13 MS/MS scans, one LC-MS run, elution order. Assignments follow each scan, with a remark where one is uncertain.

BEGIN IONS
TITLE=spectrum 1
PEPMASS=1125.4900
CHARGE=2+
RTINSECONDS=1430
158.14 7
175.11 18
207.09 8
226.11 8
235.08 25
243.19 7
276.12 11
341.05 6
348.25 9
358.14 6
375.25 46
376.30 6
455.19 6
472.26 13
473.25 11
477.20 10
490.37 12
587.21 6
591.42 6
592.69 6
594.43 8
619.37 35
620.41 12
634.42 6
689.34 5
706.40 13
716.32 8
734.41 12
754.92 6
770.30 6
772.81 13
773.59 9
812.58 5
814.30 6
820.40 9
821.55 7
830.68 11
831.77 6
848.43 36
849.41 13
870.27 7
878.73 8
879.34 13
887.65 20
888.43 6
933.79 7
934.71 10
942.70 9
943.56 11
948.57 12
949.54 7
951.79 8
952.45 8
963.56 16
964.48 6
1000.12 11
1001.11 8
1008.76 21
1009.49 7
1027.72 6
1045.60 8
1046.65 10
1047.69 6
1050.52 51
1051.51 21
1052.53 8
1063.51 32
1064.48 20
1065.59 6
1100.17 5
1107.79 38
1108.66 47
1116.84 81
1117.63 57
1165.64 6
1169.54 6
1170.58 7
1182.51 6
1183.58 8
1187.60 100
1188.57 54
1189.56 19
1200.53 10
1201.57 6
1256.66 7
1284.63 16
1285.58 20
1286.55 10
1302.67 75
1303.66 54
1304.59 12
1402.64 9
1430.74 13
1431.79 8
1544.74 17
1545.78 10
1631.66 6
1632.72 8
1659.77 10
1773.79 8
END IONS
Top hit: YAIENDNKN[+0.9840]HSDNDEDVTR
Posterior probability: 0.99
From protein: Uncharacterized protein (Tb10.26.0630, Q389K6); Order not fixed by the main ion series: Y1-A2
Matched peaks: y1-17 (158.14), y1 (175.11), a2 (207.09), b2 (235.08), y2 (276.12), b3 (348.25), y3 (375.25), y3 M+1 (376.30), y4-18 (472.26), b4 (477.20), y4 (490.37), b5 (591.42), y10^2+ (594.43), y5 (619.37), y5 M+1 (620.41), b6-17 (689.34), b6 (706.40), y6 (734.41), y13^2+ (772.81), b7 (820.40), y14^2+ (830.68), y7 (848.43), y7 M+1 (849.41), y15^2+ (887.65), b8 (948.57), b8 M+1 (949.54), y8 (963.56), y8 M+1 (964.48), y17^2+ (1008.76), b9-18 (1045.60), y9 (1050.52), y9 M+1 (1051.51), b9 (1063.51), b9 M+1 (1064.48), precursor-18^2+ (1116.84), y10-18 (1169.54), y10-17 (1170.58), b10-18 (1182.51), b10-17 (1183.58), y10 (1187.60), y10 M+1 (1188.57), b10 (1200.53), b10 M+1 (1201.57), y11-18 (1284.63), y11-17 (1285.58), y11-17 M+1 (1286.55), y11 (1302.67), y11 M+1 (1303.66), b12 (1402.64), y12 (1430.74), y12 M+1 (1431.79), y13 (1544.74), y13 M+1 (1545.78), b14 (1631.66), y14 (1659.77), y15 (1773.79)

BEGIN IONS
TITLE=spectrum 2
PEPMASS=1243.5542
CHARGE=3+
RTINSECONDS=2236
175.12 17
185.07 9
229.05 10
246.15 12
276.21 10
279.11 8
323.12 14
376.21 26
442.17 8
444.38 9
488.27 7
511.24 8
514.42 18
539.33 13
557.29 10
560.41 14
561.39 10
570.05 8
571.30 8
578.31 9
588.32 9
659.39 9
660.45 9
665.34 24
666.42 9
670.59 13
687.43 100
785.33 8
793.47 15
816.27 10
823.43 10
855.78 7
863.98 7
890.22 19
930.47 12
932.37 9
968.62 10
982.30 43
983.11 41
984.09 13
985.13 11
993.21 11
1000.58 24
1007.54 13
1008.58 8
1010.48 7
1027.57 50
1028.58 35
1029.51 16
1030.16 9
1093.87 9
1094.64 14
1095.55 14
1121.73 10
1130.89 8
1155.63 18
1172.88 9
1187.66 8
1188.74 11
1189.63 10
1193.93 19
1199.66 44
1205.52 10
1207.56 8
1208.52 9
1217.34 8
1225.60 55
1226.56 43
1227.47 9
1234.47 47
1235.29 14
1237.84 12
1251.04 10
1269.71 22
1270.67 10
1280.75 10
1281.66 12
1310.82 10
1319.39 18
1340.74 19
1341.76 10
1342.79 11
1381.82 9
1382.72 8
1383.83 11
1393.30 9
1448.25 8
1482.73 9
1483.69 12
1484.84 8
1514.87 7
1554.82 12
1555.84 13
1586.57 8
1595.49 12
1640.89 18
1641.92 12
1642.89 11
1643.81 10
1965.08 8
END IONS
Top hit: DPYYYNQFHNQQQQ[+0.9840]YNQQANQPHQSQQFR
Posterior probability: 0.25
Lower-ranked matches: DPYYYNQFHNQQQ[+0.9840]QYNQQANQPHQSQQFR (0.15); DPYYYNQFHNQQ[+0.9840]QQYNQQANQPHQSQQFR (0.15); DPYYYNQFHNQ[+0.9840]QQQYNQQANQPHQSQQFR (0.10)
The site of the modification is ambiguous.
Matched peaks, assuming the first: y1 (175.12), a2 (185.07), b3 (376.21), a4 (511.24), y8^2+ (514.42), b4 (539.33), y4-18 (560.41), y14^3+ (571.30), y4 or y9^2+ (578.31), y5 (665.34), y5 M+1 (666.42), y6 (793.47), b6 (816.27), y14^2+ (855.78), b13^2+ (863.98), y7 (930.47), y16-18^2+ (993.21), y8 (1027.57), y8 M+1 (1028.58), y9 (1155.63), y28^3+ (1205.52), precursor-18^3+ (1237.84), y20^2+ (1251.04), y10 (1269.71), y10 M+1 (1270.67), y21-18^2+ (1310.82), y11 (1340.74), y11 M+1 (1341.76), b21-18^2+ or b10 (1342.79), y22^2+ (1393.30), y23-18^2+ (1448.25)

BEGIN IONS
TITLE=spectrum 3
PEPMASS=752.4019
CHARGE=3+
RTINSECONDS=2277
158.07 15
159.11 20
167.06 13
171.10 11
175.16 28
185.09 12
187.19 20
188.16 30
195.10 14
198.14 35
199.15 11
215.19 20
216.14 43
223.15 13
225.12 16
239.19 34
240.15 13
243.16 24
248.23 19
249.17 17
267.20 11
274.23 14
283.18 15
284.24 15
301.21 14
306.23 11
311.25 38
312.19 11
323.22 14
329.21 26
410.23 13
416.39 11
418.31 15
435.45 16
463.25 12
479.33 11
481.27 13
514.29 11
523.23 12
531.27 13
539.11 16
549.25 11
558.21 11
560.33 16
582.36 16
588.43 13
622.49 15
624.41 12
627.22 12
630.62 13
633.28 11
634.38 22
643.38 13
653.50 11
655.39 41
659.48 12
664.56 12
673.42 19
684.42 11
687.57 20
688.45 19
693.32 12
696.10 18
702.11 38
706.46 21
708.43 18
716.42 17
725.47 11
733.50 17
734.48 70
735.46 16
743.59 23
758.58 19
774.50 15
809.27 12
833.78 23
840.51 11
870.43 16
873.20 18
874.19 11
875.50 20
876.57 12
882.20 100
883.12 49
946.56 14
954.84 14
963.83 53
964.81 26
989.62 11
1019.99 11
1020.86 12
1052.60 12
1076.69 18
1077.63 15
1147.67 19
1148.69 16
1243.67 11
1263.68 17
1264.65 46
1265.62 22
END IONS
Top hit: NTIYPSLTERPAHSPTAGITK isolated at M+1
Posterior probability: 0.99
From protein: RNA-editing complex protein nuclease, putative KREPB1 (KREPB1, Q4GZ50); Order not fixed by the main ion series: N1-T2, S6-L7, T8-H13, P15-A17, G18-I19, T20-K21
Matched peaks: a2 (188.16), b2-18 (198.14), b2 (216.14), y2 (248.23), a3 (301.21), b3-18 (311.25), b3 (329.21), y4 (418.31), b10^2+ or y17^3+ (588.43), y7 (687.57), y14^2+ (733.50), y8 (774.50), y16^2+ (833.78), y17^2+ (882.20), y18^2+ (963.83), y19^2+ (1019.99)

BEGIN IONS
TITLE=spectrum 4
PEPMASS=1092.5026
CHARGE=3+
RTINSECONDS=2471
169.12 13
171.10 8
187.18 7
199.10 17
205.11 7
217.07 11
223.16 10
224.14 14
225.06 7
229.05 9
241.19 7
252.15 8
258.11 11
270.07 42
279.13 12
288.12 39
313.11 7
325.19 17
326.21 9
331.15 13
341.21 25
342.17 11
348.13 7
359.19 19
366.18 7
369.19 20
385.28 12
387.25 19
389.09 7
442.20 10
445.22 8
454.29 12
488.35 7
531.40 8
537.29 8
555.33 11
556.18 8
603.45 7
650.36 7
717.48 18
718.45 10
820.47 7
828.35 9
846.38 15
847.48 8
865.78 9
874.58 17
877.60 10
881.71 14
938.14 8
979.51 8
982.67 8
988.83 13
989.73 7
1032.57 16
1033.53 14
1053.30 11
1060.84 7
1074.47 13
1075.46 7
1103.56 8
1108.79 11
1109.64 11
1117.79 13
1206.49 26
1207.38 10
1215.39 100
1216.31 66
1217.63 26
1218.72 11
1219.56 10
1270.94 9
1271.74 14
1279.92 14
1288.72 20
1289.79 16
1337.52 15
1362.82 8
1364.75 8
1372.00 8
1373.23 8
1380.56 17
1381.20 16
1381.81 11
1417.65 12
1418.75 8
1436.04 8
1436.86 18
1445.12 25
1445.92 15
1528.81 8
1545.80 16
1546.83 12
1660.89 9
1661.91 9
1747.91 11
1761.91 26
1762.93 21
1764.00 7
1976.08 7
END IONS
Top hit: ESAVESN[+0.9840]EPVQETITDQEANAGEEGERVEK
Posterior probability: 0.50
Lower-ranked matches: ESAVESNEPVQETITDQ[+0.9840]EANAGEEGERVEK (0.20); ESAVESNEPVQ[+0.9840]ETITDQEANAGEEGERVEK (0.15); ESAVESNEPVQETITDQEAN[+0.9840]AGEEGERVEK (0.05)
The site of the modification is ambiguous.
From protein: Adenosine transporter, putative (Tb09.160.5480, Q38EK0)
Matched peaks, assuming the first: b2-18 (199.10), b2 (217.07), b3-18 (270.07), b3 (288.12), b4-18 (369.19), b4 (387.25), y4 (531.40), b6 (603.45), y6 (717.48), y7 (846.38), y16^2+ (881.71), y17^2+ (938.14), y18-18^2+ (979.51), y18^2+ (988.83), y9 (1032.57), y19^2+ (1053.30), y10 (1103.56), y22^2+ (1215.39), y11 (1217.63), y11 M+1 (1218.72), y23^2+ or b24^2+ (1279.92), y12 (1288.72), y12 M+1 (1289.79), y24^2+ (1337.52), b26^2+ (1373.23), y25^2+ (1380.56), y13 (1417.65), y13 M+1 (1418.75), y26^2+ (1445.12), y14-17 (1528.81), y14 (1545.80), y14 M+1 (1546.83), y15 (1660.89), y15 M+1 (1661.91), y16 (1761.91), y16 M+1 (1762.93), y18 (1976.08)

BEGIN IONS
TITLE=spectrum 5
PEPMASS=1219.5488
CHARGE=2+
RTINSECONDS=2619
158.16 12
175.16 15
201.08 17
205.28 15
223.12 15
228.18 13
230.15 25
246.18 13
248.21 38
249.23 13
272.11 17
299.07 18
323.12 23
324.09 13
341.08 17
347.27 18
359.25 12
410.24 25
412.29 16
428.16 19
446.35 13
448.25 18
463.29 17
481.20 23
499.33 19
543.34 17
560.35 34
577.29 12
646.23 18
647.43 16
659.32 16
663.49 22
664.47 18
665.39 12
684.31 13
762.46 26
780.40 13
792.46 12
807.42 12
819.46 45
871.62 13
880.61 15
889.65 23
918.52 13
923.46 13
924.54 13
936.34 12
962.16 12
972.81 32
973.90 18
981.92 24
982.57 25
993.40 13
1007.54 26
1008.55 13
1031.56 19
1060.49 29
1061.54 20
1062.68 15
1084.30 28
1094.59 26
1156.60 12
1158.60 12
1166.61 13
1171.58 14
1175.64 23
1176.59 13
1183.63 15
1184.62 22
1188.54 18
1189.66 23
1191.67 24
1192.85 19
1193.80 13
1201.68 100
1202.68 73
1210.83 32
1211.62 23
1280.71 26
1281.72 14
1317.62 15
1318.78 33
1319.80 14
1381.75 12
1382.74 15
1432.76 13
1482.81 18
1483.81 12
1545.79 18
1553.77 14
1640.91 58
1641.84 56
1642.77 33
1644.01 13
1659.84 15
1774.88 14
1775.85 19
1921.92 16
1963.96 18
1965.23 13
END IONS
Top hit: EAASSAFDNN[+0.9840]IEQHMESQTVTK
Posterior probability: 0.65
Lower-ranked matches: EAASSAFDN[+0.9840]NIEQHMESQTVTK (0.15); EAASSAFDNNIEQ[+0.9840]HMESQTVTK (0.15)
The site of the modification is ambiguous.
From protein: Kinetoplast-associated protein, putative (Tb08.10K10.440, Q57YV4)
Matched peaks, assuming the first: b2 (201.08), y2-18 (230.15), y2 (248.21), b3 (272.11), b4-18 (341.08), y3 (347.27), b4 (359.25), b5-18 (428.16), b5 (446.35), y4 (448.25), b6-18 (499.33), b7-18 (646.23), y11^2+ (659.32), y6 (663.49), y7 (792.46), y8 (923.46), y9 (1060.49), y9 M+1 (1061.54), y10-17 (1171.58), y10 (1188.54), precursor-18^2+ (1210.83), y11 (1317.62), y13 (1545.79), y14 (1659.84), y15 (1774.88), b16 (1775.85), y16 (1921.92)

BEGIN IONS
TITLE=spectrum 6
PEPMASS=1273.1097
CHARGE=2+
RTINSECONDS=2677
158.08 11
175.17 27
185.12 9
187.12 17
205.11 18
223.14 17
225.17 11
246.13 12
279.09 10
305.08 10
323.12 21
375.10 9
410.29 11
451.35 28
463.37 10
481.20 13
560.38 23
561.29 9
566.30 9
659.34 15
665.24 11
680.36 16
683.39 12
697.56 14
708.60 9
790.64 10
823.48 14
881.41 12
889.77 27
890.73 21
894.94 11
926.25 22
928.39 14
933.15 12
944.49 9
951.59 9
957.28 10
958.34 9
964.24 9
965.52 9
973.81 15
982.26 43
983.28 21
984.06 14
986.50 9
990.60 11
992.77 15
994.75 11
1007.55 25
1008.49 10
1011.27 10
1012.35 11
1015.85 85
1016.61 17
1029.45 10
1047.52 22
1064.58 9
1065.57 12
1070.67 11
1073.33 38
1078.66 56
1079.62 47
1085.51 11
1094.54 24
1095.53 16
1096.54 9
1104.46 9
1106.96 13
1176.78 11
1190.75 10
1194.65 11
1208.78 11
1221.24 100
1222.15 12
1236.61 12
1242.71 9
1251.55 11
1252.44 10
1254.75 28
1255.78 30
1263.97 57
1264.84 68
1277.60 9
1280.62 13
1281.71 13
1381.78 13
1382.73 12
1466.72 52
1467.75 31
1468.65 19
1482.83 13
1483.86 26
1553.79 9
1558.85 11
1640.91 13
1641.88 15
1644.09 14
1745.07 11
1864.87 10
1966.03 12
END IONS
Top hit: GLNDDSRVEVHEDGVLENDIYR isolated at M+1
Posterior probability: 0.98
Order not fixed by the main ion series: G1-D4, S6-E9, H11-D13, G14-E17, I20-Y21
Matched peaks: y1-17 (158.08), y1 (175.17), y3 (451.35), y4 (566.30), y5 (680.36), b9 (986.50), y17^2+ (1015.85), y18^2+ (1073.33), y9 (1078.66), y9 M+1 (1079.62), b10 (1085.51), precursor-18^2+ (1263.97), b13 (1466.72), b13 M+1 (1467.75), y13 (1558.85), b17 (1864.87)

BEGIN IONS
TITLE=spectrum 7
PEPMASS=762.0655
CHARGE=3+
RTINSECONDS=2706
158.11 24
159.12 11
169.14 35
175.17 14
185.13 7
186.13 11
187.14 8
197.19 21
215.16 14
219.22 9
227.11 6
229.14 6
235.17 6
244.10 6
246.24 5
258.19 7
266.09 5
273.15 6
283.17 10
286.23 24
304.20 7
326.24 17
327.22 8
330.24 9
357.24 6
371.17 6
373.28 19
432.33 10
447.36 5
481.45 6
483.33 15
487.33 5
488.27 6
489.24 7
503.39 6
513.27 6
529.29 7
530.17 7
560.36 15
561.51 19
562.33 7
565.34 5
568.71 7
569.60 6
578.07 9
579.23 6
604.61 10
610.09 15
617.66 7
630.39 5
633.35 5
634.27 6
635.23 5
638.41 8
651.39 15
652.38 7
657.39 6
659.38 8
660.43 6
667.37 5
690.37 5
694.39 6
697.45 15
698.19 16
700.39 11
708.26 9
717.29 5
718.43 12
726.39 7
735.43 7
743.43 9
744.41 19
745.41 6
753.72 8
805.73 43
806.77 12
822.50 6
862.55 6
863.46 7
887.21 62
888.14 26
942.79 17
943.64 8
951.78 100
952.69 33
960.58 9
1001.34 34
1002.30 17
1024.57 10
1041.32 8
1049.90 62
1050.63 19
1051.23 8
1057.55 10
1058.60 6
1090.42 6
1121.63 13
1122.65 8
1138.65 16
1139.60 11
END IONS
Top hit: NAPVEYSESVAAATASPPPLRR isolated at M+1
Posterior probability: 0.99
From protein: RNA editing associated helicase 2 (REH2, Q581T1); Order not fixed by the main ion series: N1-A2, S7-E8, S9-V10, A13-A15, P18-R21
Matched peaks: a2 or y1-17 (158.11), b2-17 (169.14), y1 (175.17), b2 (186.13), b3-17 (266.09), b3 (283.17), y12^2+ (604.61), b12^2+ (610.09), y5 (638.41), y14^2+ (697.45), y20^3+ (700.39), y6 (735.43), b7-18 (743.43), b7-17 (744.41), b7-17 M+1 (745.41), y16^2+ (805.73), y7 (822.50), y17^2+ (887.21), y18^2+ (951.78), y19^2+ (1001.34), y20^2+ (1049.90)

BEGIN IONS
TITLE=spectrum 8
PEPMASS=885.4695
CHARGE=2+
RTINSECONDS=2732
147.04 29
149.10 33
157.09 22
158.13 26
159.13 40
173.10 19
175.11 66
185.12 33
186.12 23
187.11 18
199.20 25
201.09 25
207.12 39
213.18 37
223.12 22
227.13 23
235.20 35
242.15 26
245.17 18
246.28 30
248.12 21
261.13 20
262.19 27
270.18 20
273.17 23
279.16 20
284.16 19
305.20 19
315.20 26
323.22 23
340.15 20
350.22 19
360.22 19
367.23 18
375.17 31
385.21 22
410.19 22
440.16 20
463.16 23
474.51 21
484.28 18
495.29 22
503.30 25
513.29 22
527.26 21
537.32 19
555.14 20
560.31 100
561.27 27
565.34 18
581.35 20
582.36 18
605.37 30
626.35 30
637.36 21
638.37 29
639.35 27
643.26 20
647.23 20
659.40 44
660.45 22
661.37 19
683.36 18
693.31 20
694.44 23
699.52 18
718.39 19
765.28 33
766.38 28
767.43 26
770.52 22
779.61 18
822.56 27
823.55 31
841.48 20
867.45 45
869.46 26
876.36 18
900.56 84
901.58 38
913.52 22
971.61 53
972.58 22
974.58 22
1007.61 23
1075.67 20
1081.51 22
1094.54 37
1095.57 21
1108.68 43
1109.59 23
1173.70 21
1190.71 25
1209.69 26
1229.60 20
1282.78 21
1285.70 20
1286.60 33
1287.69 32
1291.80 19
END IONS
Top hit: VLFAETHAPTVEEAVR isolated at M+1
Posterior probability: 0.99
From protein: Uncharacterized protein (Tb07.33N13.330, Q582L8); Order not fixed by the main ion series: V1-L2, A4-E5, P9-V15
Matched peaks: y1-17 (158.13), y1 (175.11), a2 (185.12), b2 (213.18), b3 (360.22), b5 (560.31), b5 M+1 (561.27), y11^2+ (605.37), b6 (661.37), b8 (869.46), y8 (900.56), y8 M+1 (901.58), y9 (971.61), y9 M+1 (972.58), y10 (1108.68), y10 M+1 (1109.59), y11 (1209.69)

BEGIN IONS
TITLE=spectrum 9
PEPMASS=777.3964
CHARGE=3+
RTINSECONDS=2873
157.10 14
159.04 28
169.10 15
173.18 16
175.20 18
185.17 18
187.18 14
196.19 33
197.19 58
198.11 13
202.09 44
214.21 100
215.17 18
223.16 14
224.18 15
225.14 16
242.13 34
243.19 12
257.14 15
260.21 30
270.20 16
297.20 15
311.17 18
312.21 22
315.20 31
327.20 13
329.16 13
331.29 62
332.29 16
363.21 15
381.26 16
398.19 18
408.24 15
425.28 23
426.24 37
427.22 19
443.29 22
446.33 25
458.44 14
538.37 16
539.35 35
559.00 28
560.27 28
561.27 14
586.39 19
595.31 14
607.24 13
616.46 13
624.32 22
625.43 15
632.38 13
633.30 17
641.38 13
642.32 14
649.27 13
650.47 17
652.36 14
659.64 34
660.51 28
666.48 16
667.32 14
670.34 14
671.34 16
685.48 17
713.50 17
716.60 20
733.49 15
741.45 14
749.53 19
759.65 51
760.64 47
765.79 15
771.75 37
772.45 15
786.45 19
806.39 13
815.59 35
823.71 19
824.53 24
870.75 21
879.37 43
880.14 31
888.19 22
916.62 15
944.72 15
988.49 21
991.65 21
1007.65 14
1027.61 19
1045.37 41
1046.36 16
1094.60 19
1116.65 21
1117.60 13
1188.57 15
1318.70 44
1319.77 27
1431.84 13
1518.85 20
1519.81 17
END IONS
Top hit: QISNLQQSISDAEQRGEN[+0.9840]ALK
Posterior probability: 0.85
From protein: Keratin, type II cytoskeletal 1 (KRT1, P04264); Order not fixed by the main ion series: Q1-I2, A12-E13, Q14-R15, G16-E17, L20-K21
Matched peaks: a2 (214.21), b2-18 (224.18), b2-17 (225.14), b2 (242.13), y2 (260.21), b3-18 (311.17), b3-17 (312.21), b3 (329.16), y3 (331.29), b4-18 (425.28), b4-17 (426.24), b4 (443.29), y4 (446.33), b5-18 (538.37), b5-17 (539.35), y10^2+ (559.00), y11^2+ (616.46), y6 (632.38), y12^2+ (659.64), y13^2+ (716.60), y14^2+ (759.65), y16^2+ (888.19), y8 (916.62), y17^2+ (944.72), b18-18^2+ (991.65), y19^2+ or y9 (1045.37), y10 (1116.65), y10 M+1 (1117.60), y12 (1318.70), y12 M+1 (1319.77), y13 (1431.84), y14 (1518.85), y14 M+1 (1519.81)

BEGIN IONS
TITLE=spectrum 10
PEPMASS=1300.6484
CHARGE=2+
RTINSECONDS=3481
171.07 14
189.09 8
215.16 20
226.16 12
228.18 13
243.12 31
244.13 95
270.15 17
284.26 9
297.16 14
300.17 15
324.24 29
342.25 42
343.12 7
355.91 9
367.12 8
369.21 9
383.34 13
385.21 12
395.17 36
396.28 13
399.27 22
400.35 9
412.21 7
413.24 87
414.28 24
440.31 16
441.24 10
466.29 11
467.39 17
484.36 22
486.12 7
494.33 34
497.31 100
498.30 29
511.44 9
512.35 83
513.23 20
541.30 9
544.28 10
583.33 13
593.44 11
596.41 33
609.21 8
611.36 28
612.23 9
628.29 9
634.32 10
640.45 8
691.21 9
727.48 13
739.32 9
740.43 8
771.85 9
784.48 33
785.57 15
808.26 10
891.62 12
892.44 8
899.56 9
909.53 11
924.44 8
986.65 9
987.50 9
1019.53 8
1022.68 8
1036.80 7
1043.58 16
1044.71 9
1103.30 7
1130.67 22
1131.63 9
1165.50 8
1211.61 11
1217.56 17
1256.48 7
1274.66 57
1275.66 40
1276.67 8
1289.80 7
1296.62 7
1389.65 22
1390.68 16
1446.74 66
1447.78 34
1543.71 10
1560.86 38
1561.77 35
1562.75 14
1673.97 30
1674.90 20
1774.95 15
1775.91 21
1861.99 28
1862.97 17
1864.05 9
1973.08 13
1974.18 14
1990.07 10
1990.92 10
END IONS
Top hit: ELVAVVQSTLNGN[+0.9840]GSSGSDGMVGPVPK
Posterior probability: 0.98
From protein: Prokaryotic-type class I peptide chain release factors domain-containing protein (Tb10.70.7440, Q38CG3); Order not fixed by the main ion series: E1-L2, G17-D19, P24-V25, P26-K27
Matched peaks: a2 (215.16), y2-18 (226.16), b2 (243.12), y2 (244.13), b3-18 (324.24), b3 (342.25), a4 (385.21), b4-18 (395.17), b4-18 M+1 (396.28), b4 (413.24), b4 M+1 (414.28), y4 (440.31), a5 (484.36), b5-18 (494.33), y5 (497.31), y5 M+1 (498.30), b5 (512.35), b5 M+1 (513.23), a6 (583.33), b6-18 (593.44), y6 (596.41), y13^2+ (609.21), b6 (611.36), b6 M+1 (612.23), y7 (727.48), b7 (739.32), y8 (784.48), y8 M+1 (785.57), y9 or a9 (899.56), b9-18 (909.53), y10 or y21-18^2+ (986.65), b10-18 (1022.68), y11 (1043.58), y11 M+1 (1044.71), y12 (1130.67), y12 M+1 (1131.63), b12 (1211.61), y13 (1217.56), y14 (1274.66), y14 M+1 (1275.66), y15 (1389.65), y15 M+1 (1390.68), y16 (1446.74), y16 M+1 (1447.78), y17-17 (1543.71), y17 (1560.86), y17 M+1 (1561.77), y18 (1673.97), y18 M+1 (1674.90), y19 (1774.95), y20 (1861.99), y20 M+1 (1862.97), y21 (1990.07), y21 M+1 (1990.92)

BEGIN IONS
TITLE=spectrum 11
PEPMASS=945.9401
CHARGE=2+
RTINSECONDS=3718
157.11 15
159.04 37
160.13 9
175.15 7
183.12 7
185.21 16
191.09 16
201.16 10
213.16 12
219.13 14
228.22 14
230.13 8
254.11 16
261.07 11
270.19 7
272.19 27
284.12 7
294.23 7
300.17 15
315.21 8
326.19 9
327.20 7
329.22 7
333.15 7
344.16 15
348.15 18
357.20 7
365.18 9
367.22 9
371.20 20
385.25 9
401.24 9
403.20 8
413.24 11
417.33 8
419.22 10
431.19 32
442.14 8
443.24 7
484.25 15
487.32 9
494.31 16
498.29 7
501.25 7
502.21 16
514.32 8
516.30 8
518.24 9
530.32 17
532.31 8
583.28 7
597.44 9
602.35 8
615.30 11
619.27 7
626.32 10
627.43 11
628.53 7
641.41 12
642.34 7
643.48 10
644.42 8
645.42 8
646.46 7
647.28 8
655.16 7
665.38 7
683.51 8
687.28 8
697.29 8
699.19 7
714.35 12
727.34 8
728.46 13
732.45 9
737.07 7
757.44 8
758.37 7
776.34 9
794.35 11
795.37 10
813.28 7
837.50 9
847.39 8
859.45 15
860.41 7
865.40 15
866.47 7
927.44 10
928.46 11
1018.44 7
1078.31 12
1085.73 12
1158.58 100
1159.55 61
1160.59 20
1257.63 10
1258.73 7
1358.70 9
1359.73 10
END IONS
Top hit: AISMETVPSDMSFEAFK isolated at M+1
Posterior probability: 0.99
From protein: Uncharacterized protein (Tb04.29M18.620, Q583J5); Order not fixed by the main ion series: A1-I2, P8-D10, F16-K17
Matched peaks: a2 (157.11), b2 (185.21), b3-18 (254.11), b3 (272.19), y2 (294.23), y3 (365.18), b4-18 (385.25), b4 (403.20), y4 (494.31), b5-18 (514.32), b5 (532.31), b6-18 (615.30), y5 (641.41), y5 M+1 (642.34), b7-18 (714.35), y6 (728.46), b7 (732.45), y7 (859.45), y7 M+1 (860.41), y10 (1158.58), y10 M+1 (1159.55), y11 (1257.63), y11 M+1 (1258.73), y12 (1358.70), y12 M+1 (1359.73)

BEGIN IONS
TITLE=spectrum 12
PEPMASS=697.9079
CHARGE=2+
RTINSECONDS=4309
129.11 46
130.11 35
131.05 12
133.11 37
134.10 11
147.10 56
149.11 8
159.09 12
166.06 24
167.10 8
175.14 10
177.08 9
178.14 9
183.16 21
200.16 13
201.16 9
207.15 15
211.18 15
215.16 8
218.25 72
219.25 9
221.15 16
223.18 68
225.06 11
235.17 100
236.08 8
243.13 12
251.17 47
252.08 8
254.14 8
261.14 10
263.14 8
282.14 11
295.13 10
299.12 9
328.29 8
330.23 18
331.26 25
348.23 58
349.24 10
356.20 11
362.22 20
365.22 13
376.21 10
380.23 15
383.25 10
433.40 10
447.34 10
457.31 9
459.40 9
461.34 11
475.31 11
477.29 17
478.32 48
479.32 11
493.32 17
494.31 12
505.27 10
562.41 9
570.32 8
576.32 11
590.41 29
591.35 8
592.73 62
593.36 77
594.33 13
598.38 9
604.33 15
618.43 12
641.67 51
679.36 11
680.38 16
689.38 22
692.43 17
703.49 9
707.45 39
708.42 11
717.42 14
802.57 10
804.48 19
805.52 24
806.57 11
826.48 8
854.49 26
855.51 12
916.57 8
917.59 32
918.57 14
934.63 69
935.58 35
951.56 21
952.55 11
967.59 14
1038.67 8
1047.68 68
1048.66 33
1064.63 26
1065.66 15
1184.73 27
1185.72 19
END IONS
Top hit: IPHIELVDFLAK
Posterior probability: 0.99
From protein: Cytochrome c oxidase subunit V, putative (Tb09.160.1820, Q38FK9); Order not fixed by the main ion series: none
Matched peaks: y1-18 (129.11), y1 (147.10), a2 (183.16), y2-18 (200.16), b2 (211.18), y2 (218.25), b3-18 (330.23), y3 (331.26), b3 (348.23), a4 (433.40), b4 (461.34), y4 (478.32), y4 M+1 (479.32), a5 (562.41), y5-17 (576.32), b5 (590.41), b5 M+1 (591.35), y5 (593.36), y5 M+1 (594.33), y11^2+ (641.67), y6 (692.43), b6 (703.49), b7 (802.57), y7 (805.52), y7 M+1 (806.57), y8-18 (916.57), b8 (917.59), b8 M+1 (918.57), y8 (934.63), y8 M+1 (935.58), y9 (1047.68), y9 M+1 (1048.66), b9 (1064.63), b9 M+1 (1065.66), y10 (1184.73), y10 M+1 (1185.72)

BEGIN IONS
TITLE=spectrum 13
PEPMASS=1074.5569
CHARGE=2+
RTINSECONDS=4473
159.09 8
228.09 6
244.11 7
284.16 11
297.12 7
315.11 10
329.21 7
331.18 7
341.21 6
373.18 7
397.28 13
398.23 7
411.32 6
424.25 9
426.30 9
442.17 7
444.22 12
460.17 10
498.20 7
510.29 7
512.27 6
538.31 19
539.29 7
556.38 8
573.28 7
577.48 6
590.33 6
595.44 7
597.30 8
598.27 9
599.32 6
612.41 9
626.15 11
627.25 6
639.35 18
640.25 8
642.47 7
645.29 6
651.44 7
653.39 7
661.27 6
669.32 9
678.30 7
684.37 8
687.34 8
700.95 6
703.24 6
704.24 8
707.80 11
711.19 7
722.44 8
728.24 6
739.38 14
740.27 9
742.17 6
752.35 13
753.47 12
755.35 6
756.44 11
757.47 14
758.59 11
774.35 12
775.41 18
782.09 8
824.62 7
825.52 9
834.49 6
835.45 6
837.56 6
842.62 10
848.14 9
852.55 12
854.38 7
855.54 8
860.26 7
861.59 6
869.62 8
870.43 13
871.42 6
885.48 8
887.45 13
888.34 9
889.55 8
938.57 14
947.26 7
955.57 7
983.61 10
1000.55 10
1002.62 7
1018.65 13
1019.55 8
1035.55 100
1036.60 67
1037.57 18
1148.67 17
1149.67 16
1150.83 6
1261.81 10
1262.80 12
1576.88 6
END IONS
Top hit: LSNEQ[+0.9840]SNLLIPWLTNYNK
Posterior probability: 0.65
Lower-ranked matches: LSNEQSN[+0.9840]LLIPWLTNYNK (0.30)
The site of the modification is ambiguous.
From protein: Uncharacterized protein (Tb06.26G9.580, Q587C2)
Matched peaks, assuming the first: imm. W (159.09), y2-17 (244.11), b3-18 (297.12), b3 (315.11), y3 (424.25), b4-18 (426.30), b4 (444.22), y4 (538.31), y4 M+1 (539.29), b5-17 (556.38), b5 (573.28), y5 (639.35), y5 M+1 (640.25), y6 (752.35), b7-18 (756.44), b7-17 (757.47), b7 (774.35), b8-17 (870.43), b8-17 M+1 (871.42), b8 (887.45), y7 (938.57), b9 (1000.55), y8 (1035.55), y8 M+1 (1036.60), y9 (1148.67), y10 (1261.81)

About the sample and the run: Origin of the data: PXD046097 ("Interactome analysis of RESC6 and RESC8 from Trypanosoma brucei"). This sample is of Trypanosoma brucei origin. The sample: strain: procyclic form 29-13; material: mitochondrial extract; extract: streptavidin pulldown of biotinylated proteins; genotype: RESC6-TurboID, RESC14 RNAi. Protease used: trypsin. Precursors were fragmented using HCD; instrument: Orbitrap Fusion Lumos. Fragment m/z values are accurate only to about 0.5.